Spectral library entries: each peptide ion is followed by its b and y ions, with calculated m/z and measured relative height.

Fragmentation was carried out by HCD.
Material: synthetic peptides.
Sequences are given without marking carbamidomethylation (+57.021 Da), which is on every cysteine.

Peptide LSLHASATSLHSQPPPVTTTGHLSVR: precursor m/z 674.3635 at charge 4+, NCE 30
- 175.1190 (6) y1;
- 201.1234 (5) b2;
- 306.1848 (7) y5^2;
- 361.2194 (6) y3;
- 435.7432 (9) y8^2;
- 451.2664 (4) b4;
- 486.2671 (16) y9^2;
- 522.3035 (6) b5;
- 571.9725 (8) y16^3;
- 584.3276 (7) y11^2;
- 603.3173 (15) b12^2;
- 632.8541 (44) y12^2;
- 667.3466 (73) b13^2;
- 668.3839 (33) y6;
- 672.3605 (6) y19^3;
- 681.3804 (100) y13^2;
- 715.8730 (7) b14^2;
- 725.0502 (8) y21^3;
- 748.7292 (33) y22^3;
- 764.3994 (6) b15^2;
- 769.4315 (18) y7;
- 862.4600 (6) b17^2;
- 963.5076 (8) b19^2;
- 971.5269 (32) y9;
- 1167.6481 (8) y11

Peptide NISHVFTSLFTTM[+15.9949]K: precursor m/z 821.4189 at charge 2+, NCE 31
- 147.1128 (18) y1;
- 228.1343 (41) b2;
- 294.1482 (42) y2;
- 315.1663 (16) b3;
- 395.1959 (31) y3;
- 452.2252 (90) b4;
- 496.2436 (33) y4;
- 551.2936 (100) b5;
- 624.3246 (4) b11^2;
- 643.3120 (21) y5;
- 664.3394 (37) y11^2;
- 698.3621 (27) b6;
- 707.8554 (42) y12^2;
- 756.3961 (8) y6;
- 799.4097 (14) b7;
- 843.4280 (19) y7;
- 886.4418 (10) b8;
- 944.4758 (21) y8;
- 999.5258 (21) b9;
- 1091.5442 (79) y9;
- 1146.5942 (22) b10;
- 1190.6125 (46) y10;
- 1247.6418 (7) b11;
- 1327.6715 (18) y11;
- 1414.7035 (16) y12

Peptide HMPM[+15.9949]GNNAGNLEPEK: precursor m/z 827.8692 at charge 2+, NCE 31
- 147.1128 (10) y1;
- 269.1067 (100) b2;
- 276.1554 (6) y2;
- 373.2082 (74) y3;
- 435.1733 (2) b8^2;
- 502.2508 (5) y4;
- 577.2475 (2) b11^2;
- 615.3348 (2) y5;
- 693.8195 (43) y13^2;
- 759.3398 (9) y14^2;
- 786.3992 (9) y7;
- 857.4363 (3) y8;
- 1040.4037 (3) b10;
- 1142.5437 (13) y11;
- 1153.4877 (3) b11;
- 1282.5303 (17) b12;
- 1289.5791 (2) y12;
- 1386.6318 (53) y13

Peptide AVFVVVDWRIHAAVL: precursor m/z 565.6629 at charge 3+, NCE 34
- 132.1019 (55) y1;
- 171.1128 (100) b2;
- 231.1703 (27) y2;
- 318.1812 (33) b3;
- 510.3035 (10) y5;
- 590.3353 (16) y10^2;
- 639.8695 (39) y11^2;
- 689.4037 (24) y12^2;
- 697.3906 (29) b12^2;
- 762.9379 (13) y13^2;
- 965.5679 (33) y8;
- 1080.5948 (36) y9;
- 1179.6633 (28) y10;
- 1278.7317 (34) y11

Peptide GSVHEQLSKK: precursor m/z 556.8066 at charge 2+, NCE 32
- 147.1128 (100) y1;
- 275.2078 (11) y2;
- 362.2398 (14) y3;
- 376.1903 (14) b7^2;
- 381.1881 (22) b4;
- 435.2456 (54) y7^2;
- 484.7798 (33) y8^2;
- 510.2307 (19) b5;
- 528.2958 (20) y9^2;
- 603.3824 (15) y5;
- 638.2892 (27) b6;
- 732.4250 (35) y6;
- 751.3734 (24) b7;
- 838.4053 (12) b8;
- 869.4839 (29) y7;
- 966.5003 (24) b9

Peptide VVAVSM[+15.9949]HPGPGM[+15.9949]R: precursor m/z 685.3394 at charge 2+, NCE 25
- 270.1812 (25) b3;
- 501.2182 (14) y9^2;
- 550.7524 (29) y10^2;
- 586.2710 (59) y11^2;
- 630.3028 (100) y6;
- 635.8052 (14) y12^2;
- 740.3760 (44) b7;
- 767.3617 (11) y7;
- 914.3971 (10) y8;
- 1001.4291 (36) y9;
- 1171.5347 (9) y11

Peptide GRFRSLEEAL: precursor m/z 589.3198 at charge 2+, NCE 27
- 132.1019 (20) y1;
- 203.1390 (22) y2;
- 214.1299 (9) b2;
- 302.6693 (4) b5^2;
- 332.1816 (5) y3;
- 359.2114 (4) b6^2;
- 423.7327 (50) b7^2;
- 488.2540 (100) b8^2;
- 517.2994 (7) b4;
- 523.7725 (46) b9^2;
- 574.3083 (13) y5;
- 964.5098 (20) y8

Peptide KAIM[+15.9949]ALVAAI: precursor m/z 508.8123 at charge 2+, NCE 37
- 132.1019 (100) y1;
- 203.1390 (45) y2;
- 266.1516 (5) b5^2;
- 313.2234 (7) b3;
- 322.6936 (12) b6^2;
- 372.2278 (5) b7^2;
- 460.2588 (8) b4;
- 531.2960 (49) b5;
- 644.3800 (67) b6;
- 743.4484 (56) b7;
- 814.4855 (33) b8;
- 885.5226 (6) b9

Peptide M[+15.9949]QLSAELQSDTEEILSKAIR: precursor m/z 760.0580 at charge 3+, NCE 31
- 175.1190 (22) y1;
- 244.1712 (1) y4^2;
- 276.1013 (100) b2;
- 287.6872 (1) y5^2;
- 288.2030 (9) y2;
- 344.2292 (3) y6^2;
- 359.2401 (23) y3;
- 389.1853 (70) b3;
- 400.7713 (5) y7^2;
- 465.2926 (2) y8^2;
- 476.2173 (11) b4;
- 487.3351 (16) y4;
- 529.8138 (2) y9^2;
- 547.2545 (2) b5;
- 574.3671 (48) y5;
- 580.3377 (10) y10^2;
- 637.8512 (6) y11^2;
- 676.2971 (20) b6;
- 681.3672 (23) y12^2;
- 687.4512 (56) y6;
- 745.3965 (31) y13^2;
- 789.3811 (9) b7;
- 800.5353 (29) y7;
- 801.9385 (42) y14^2;
- 866.4598 (30) y15^2;
- 901.9783 (39) y16^2;
- 917.4397 (6) b8;
- 929.5778 (26) y8;
- 945.4944 (96) y17^2;
- 1002.0364 (53) y18^2;
- 1058.6205 (24) y9;
- 1066.0657 (2) y19^2;
- 1159.6681 (21) y10;
- 1274.6951 (18) y11;
- 1361.7271 (42) y12;
- 1489.7856 (12) y13